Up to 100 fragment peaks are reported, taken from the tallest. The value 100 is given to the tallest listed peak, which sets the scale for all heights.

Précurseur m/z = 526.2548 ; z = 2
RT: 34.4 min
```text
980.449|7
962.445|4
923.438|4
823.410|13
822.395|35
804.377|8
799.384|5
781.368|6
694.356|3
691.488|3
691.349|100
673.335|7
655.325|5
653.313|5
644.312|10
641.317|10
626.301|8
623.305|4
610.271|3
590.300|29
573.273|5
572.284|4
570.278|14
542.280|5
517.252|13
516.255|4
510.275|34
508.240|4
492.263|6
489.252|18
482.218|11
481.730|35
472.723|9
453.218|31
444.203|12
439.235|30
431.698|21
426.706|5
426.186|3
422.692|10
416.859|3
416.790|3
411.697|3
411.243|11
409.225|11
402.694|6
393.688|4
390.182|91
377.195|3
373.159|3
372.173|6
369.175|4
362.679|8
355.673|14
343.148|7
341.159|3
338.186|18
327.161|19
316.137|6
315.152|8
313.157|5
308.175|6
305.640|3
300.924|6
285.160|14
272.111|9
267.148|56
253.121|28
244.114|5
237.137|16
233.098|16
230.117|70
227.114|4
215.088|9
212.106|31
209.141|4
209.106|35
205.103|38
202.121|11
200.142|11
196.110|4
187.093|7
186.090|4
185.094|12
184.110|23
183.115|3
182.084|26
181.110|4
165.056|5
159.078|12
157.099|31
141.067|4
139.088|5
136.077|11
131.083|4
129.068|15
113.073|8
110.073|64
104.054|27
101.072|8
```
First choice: AGTMTTVHAY (99%)
PTMs: none | Molecular formula: C45H70N12O15S | Monoisotopic mass: 1050.4804 Da | Intensity explained: 65% | Bond coverage: 8 of 9 | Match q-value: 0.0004 | Observed mass: 1050.495 Da | Peptide ends: one end was not made by the enzyme | Stretches of unproven order: A1-G2
Explained peaks:
y6	691.349
y3	390.182
b3	230.117
Imm-H	110.073
int. TM-CO	205.103
y7	822.395
int. HA	209.106
y9-H2O²⁺	481.730
b3-H2O	212.106
y8-H2O²⁺	453.218
int. TTVH	439.235
y5	590.300
y2	253.121
Imm-M	104.054
y1	182.084
int. TVH	338.186
y4	489.252
int. TM	233.098
int. VH	237.137
b2	129.068
prec-H2O²⁺	517.252
int. GT	159.078
Imm-Y	136.077
a3	202.121
int. TVHA	409.225
b7-H2O	644.312
int. TM-H2O	215.088
y7-H2O	804.377
a2	101.072
y6-H2O	673.335
b4-H2O	343.148
int. VHA	308.175
b8-H2O	781.368
y3-H2O	372.173
y7-H2O²⁺	402.694
b9-H2O²⁺	426.706
b8	799.384
y8	923.438
int. VH-CO	209.141
y9-H2O	962.445
y5-H2O	572.284
int. GT-CO	131.083
int. GT-H2O	141.067
int. HA-CO	181.110
y7²⁺	411.697

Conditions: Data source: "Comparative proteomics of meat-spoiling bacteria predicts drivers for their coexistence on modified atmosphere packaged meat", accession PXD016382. The sample: material: bacterial cells; medium: meat simulation medium; time: exponential growth phase. Cleaved with trypsin. MS instrument: Q Exactive HF-X | fragmentation: HCD.